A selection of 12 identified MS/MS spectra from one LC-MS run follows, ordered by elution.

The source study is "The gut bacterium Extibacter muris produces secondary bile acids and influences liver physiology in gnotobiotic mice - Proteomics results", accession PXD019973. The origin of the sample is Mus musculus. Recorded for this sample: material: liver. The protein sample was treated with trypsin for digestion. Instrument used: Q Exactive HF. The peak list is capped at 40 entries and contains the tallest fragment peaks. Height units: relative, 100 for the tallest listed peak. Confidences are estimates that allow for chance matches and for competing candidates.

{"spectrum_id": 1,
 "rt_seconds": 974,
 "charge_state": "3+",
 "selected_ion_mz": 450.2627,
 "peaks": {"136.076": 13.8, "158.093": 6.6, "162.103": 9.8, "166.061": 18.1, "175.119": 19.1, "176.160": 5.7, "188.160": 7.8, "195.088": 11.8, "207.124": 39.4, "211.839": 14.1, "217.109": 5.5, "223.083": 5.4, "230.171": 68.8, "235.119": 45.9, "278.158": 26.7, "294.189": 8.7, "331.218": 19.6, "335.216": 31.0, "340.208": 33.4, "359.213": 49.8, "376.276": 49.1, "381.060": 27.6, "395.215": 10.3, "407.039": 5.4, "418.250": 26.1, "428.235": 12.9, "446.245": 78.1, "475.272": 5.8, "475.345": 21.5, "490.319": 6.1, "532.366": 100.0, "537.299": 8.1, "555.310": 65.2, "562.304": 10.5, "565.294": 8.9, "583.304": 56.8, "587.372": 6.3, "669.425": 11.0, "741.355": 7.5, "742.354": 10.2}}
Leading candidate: (+229.16)-ESHPHGVK(+229.16)
Confidence: confident
Chemical formula: C54[13C]8H99N15[15N]2O16 | Backbone bonds with an ion: 7 of 7 | Order not fixed by the main ion series: none
Ion assignments:
ion	m/z
y1	376.28
y2	475.35
y3	532.37
y4	669.43
y4 2+	335.22
b1	359.21
b2	446.25
b3	583.30
b2-H2O	428.24
b3-H2O	565.29
a1	331.22
a2	418.25
a3	555.31
internal-HG	195.09
internal-HP-CO	207.12
internal-HP	235.12
tag ion	230.17

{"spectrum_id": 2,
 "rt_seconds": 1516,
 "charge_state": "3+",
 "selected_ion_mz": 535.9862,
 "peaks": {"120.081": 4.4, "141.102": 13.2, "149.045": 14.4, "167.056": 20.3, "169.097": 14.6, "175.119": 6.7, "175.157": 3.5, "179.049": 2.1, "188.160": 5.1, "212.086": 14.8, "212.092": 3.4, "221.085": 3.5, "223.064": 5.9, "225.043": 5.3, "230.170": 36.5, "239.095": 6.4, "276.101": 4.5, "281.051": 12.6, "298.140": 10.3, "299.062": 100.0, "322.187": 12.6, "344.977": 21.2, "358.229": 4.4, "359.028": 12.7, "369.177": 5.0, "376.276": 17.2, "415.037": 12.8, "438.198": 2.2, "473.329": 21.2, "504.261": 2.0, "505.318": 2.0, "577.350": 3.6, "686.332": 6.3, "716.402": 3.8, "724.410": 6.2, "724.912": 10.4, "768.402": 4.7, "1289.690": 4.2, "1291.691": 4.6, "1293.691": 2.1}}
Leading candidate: (+229.16)-QQEK(+229.16)EEK(+229.16)
Confidence: fairly confident
Chemical formula: C61[13C]12H123N14[15N]3O22 | Backbone bonds with an ion: 3 of 6 | Order not fixed by the main ion series: Q2-E5
Ion assignments:
ion	m/z
y1	376.28
y2	505.32
b1	358.23
tag ion	230.17

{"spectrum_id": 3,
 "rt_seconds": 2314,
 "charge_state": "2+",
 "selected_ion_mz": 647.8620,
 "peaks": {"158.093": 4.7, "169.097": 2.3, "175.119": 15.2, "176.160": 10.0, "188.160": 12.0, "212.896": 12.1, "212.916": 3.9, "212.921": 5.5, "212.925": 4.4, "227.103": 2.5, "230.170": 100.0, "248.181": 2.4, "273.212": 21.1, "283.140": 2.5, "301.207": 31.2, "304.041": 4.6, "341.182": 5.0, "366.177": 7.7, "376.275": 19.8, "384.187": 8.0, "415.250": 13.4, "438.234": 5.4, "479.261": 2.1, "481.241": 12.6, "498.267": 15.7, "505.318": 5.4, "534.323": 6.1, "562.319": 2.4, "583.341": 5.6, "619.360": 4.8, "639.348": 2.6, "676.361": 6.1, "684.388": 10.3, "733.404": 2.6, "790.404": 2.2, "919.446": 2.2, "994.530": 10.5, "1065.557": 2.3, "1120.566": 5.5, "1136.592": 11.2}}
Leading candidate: (+229.16)-ANFNNEK(+229.16)
Confidence: confident
Chemical formula: C51[13C]8H93N13[15N]2O17 | Backbone bonds with an ion: 6 of 6 | Order not fixed by the main ion series: none
Ion assignments:
ion	m/z
y1	376.28
y2	505.32
y3	619.36
y4	733.40
b1	301.21
b2	415.25
b3	562.32
b4	676.36
b5	790.40
b6	919.45
a1	273.21
a3	534.32
precursor-NH3 2+	639.35
tag ion	230.17

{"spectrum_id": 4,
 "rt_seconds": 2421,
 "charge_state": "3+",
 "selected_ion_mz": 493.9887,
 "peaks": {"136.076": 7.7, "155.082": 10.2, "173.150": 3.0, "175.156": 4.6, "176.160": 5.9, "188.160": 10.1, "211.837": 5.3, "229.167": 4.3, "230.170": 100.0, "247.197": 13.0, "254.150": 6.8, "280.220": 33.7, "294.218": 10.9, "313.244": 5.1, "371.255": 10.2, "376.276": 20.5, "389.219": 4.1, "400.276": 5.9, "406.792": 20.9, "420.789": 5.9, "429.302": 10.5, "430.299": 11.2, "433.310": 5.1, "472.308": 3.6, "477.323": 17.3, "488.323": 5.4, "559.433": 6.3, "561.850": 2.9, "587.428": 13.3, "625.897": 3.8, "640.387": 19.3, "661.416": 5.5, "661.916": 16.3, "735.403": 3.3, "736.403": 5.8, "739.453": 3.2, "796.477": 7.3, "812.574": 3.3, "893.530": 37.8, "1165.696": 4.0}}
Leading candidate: (+229.16)-K(+229.16)PGVYTK(+229.16)
Confidence: confident
Chemical formula: C61[13C]12H121N12[15N]3O16 | Backbone bonds with an ion: 6 of 6 | Order not fixed by the main ion series: none
Ion assignments:
ion	m/z
y1	376.28
y2	477.32
y3	640.39
y4	739.45
y5	796.48
y6	893.53
b1	587.43
b1 2+	294.22
b3 2+	371.26
b4 2+	420.79
a1	559.43
internal-PGV	254.15
imm. Y	136.08
tag ion	230.17

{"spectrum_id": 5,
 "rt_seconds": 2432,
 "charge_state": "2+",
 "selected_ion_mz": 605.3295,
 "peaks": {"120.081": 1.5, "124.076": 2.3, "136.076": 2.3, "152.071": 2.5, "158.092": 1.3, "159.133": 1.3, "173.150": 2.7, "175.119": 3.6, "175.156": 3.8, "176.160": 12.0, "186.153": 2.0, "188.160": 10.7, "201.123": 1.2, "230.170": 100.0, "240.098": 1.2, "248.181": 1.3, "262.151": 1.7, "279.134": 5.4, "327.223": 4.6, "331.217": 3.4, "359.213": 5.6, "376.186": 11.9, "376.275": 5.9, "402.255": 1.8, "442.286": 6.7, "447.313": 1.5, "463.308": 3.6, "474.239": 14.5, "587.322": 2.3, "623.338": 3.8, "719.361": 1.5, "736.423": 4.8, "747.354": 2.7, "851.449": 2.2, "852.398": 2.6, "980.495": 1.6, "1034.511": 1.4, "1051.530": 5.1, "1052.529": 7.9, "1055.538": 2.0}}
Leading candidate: (+229.16)-EDAMASK(+229.16)
Confidence: fairly confident
Chemical formula: C45[13C]8H90N10[15N]2O17S | Backbone bonds with an ion: 4 of 6 | Order not fixed by the main ion series: A3-A5
Ion assignments:
ion	m/z
y1	376.28
y2	463.31
y5	736.42
y6	851.45
b1	359.21
b2	474.24
b5	747.35
a1	331.22
a5	719.36
tag ion	230.17

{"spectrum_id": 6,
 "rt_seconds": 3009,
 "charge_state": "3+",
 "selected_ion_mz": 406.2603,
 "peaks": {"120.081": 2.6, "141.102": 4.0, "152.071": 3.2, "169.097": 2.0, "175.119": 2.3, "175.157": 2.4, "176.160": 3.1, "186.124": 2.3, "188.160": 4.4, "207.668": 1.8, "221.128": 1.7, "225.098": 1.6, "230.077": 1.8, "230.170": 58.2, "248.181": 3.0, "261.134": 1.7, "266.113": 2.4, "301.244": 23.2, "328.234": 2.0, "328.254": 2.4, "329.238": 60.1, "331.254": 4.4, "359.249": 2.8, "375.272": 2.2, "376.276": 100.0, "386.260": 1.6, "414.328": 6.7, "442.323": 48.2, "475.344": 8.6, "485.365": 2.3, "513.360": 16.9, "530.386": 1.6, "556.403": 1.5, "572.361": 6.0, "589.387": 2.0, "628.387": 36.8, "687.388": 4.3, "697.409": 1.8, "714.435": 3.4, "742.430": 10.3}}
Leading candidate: (+229.16)-VIADNVK(+229.16)
Confidence: confident
Chemical formula: C49[13C]8H99N11[15N]2O15 | Backbone bonds with an ion: 6 of 6 | Order not fixed by the main ion series: none
Ion assignments:
ion	m/z
y1	376.28
y2	475.34
y3	589.39
b1	329.24
b2	442.32
b3	513.36
b4	628.39
b5	742.43
y1-NH3	359.25
y3-NH3	572.36
y4-NH3	687.39
a1	301.24
a2	414.33
a3	485.37
a5	714.44
internal-DN	230.08
tag ion	230.17

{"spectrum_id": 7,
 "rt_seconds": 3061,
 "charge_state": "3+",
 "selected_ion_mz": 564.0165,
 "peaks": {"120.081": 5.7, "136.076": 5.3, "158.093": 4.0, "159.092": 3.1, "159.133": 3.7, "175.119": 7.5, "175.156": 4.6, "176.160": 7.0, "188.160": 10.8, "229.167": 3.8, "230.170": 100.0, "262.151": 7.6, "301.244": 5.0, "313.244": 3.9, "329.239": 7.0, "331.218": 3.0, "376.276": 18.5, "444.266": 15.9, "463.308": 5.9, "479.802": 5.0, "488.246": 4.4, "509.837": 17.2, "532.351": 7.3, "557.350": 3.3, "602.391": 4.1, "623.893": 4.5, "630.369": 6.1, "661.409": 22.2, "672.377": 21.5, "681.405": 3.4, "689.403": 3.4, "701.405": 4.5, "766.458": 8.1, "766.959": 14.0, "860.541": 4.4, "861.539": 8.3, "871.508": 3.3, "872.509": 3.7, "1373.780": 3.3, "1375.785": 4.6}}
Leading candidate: (+229.16)-VDLDK(+229.16)PTSK(+229.16)
Confidence: confident
Chemical formula: C67[13C]12H135N14[15N]3O22 | Backbone bonds with an ion: 7 of 8 | Order not fixed by the main ion series: P6-T7
Ion assignments:
ion	m/z
y1	376.28
y2	463.31
y4	661.41
y5 2+	509.84
y7 2+	623.89
y8 2+	681.41
b1	329.24
b2	444.27
b3	557.35
b4	672.38
a1	301.24
internal-DLDK(+229.16)	701.41
tag ion	230.17

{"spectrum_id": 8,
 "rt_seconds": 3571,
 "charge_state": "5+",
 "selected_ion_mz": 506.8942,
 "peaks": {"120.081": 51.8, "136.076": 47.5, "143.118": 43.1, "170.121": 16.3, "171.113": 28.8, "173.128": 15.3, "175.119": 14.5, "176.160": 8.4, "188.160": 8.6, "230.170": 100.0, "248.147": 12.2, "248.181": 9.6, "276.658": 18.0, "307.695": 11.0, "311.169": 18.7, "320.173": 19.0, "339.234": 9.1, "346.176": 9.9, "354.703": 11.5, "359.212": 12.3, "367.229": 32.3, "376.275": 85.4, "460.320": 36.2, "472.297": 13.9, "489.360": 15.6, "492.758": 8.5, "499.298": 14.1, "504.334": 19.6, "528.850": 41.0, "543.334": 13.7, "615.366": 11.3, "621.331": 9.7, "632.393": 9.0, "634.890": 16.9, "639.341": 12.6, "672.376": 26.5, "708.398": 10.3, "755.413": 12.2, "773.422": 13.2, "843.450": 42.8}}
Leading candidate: (+229.16)-HQGSLYSLFPDHSVK(+229.16)K(+229.16)
Confidence: confident
Chemical formula: C108[13C]12H187N26[15N]3O30 | Backbone bonds with an ion: 8 of 15 | Order not fixed by the main ion series: L5-F9, P10-D11, S13-K15
Ion assignments:
ion	m/z
y1	376.28
y4 2+	460.32
y5 2+	528.85
y7 2+	634.89
b1	367.23
b2 2+	248.15
b3 2+	276.66
b4	639.34
b4 2+	320.17
b4-H2O	621.33
b4-H2O 2+	311.17
b7-H2O 2+	492.76
a1	339.23
imm. F	120.08
imm. Y	136.08
tag ion	230.17

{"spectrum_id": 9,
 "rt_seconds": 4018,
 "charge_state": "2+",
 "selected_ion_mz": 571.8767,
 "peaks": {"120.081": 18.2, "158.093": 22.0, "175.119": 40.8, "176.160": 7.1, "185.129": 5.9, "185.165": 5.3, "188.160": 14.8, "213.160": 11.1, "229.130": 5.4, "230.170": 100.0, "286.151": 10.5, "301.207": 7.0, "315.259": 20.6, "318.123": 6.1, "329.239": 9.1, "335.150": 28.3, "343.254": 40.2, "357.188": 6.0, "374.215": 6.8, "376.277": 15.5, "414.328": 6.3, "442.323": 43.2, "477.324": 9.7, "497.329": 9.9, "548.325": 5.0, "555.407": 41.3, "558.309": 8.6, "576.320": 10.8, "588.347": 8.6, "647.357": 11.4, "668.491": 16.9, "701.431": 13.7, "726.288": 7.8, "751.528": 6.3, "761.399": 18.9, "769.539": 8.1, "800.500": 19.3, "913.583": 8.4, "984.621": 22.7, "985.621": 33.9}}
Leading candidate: (+229.16)-LVIITAGAR
Confidence: confident
Chemical formula: C49[13C]4H96N13[15N]O13 | Backbone bonds with an ion: 6 of 8 | Order not fixed by the main ion series: A6-A8
Ion assignments:
ion	m/z
y1	175.12
y4	374.22
y6	588.35
y7	701.43
y8	800.50
b1	343.25
b2	442.32
b3	555.41
b4	668.49
b5	769.54
y1-NH3	158.09
y2-NH3	229.13
y3-NH3	286.15
y4-NH3	357.19
b5-H2O	751.53
a1	315.26
a2	414.33
internal-VI-CO	185.17
internal-VI	213.16
tag ion	230.17

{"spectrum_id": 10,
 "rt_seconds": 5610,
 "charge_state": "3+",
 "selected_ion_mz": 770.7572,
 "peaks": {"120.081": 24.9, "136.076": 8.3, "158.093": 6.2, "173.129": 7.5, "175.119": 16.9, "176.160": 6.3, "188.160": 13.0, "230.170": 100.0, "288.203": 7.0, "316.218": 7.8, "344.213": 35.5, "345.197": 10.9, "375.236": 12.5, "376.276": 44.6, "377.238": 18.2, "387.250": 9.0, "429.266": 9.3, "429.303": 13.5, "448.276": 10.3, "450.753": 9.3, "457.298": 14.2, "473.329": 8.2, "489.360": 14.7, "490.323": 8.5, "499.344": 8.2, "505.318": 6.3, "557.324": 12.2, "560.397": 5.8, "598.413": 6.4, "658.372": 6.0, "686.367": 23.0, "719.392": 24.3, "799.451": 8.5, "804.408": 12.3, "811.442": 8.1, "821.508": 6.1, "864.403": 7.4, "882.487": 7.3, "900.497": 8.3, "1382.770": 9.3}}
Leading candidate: (+229.16)-AQQEITVQQLMAHLDSIR
Confidence: fairly confident
Chemical formula: C96[13C]4H169N28[15N]O31S | Backbone bonds with an ion: 9 of 17 | Order not fixed by the main ion series: A1-Q2, V7-M11, A12-D15
Ion assignments:
ion	m/z
y1	175.12
y2	288.20
y3	375.24
y7	811.44
b2	429.27
b3	557.32
b4	686.37
b5	799.45
b6	900.50
y1-NH3	158.09
b6-H2O	882.49
a4	658.37
tag ion	230.17

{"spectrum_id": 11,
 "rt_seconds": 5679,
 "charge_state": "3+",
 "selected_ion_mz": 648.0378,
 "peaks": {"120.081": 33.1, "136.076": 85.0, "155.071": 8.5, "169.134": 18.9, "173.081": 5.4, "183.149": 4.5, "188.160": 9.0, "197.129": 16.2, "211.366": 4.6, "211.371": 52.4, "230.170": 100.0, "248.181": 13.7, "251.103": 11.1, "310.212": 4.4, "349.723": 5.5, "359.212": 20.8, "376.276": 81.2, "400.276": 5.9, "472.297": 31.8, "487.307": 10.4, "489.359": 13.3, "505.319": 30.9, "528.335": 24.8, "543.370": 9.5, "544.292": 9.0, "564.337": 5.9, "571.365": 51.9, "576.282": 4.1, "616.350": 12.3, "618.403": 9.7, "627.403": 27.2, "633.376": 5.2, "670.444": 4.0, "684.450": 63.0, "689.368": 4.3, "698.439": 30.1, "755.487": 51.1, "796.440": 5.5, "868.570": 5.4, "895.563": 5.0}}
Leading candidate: (+229.16)-ELVLALYDYQEK(+229.16)
Confidence: confident
Chemical formula: C85[13C]8H146N16[15N]2O26 | Backbone bonds with an ion: 10 of 11 | Order not fixed by the main ion series: Y7-D8
Ion assignments:
ion	m/z
y1	376.28
y2	505.32
y3	633.38
y4	796.44
b1	359.21
b2	472.30
b3	571.37
b4	684.45
b5	755.49
b6	868.57
y2-H2O	487.31
y3-NH3	616.35
a3	543.37
imm. Y	136.08
tag ion	230.17

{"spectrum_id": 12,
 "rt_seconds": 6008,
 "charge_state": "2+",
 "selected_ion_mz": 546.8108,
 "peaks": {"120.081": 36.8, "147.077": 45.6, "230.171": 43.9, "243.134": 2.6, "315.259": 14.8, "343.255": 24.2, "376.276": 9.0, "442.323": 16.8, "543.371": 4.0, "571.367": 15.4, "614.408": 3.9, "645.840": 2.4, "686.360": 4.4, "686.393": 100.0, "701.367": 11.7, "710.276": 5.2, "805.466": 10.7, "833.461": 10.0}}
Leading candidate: (+229.16)-LVEDFLQ
Confidence: confident
Chemical formula: C48[13C]4H82N9[15N]O15 | Backbone bonds with an ion: 6 of 6 | Order not fixed by the main ion series: none
Ion assignments:
ion	m/z
y1	147.08
b1	343.26
b2	442.32
b3	571.37
b4	686.39
b5	833.46
y2-NH3	243.13
a1	315.26
a3	543.37
a5	805.47
imm. F	120.08
tag ion	230.17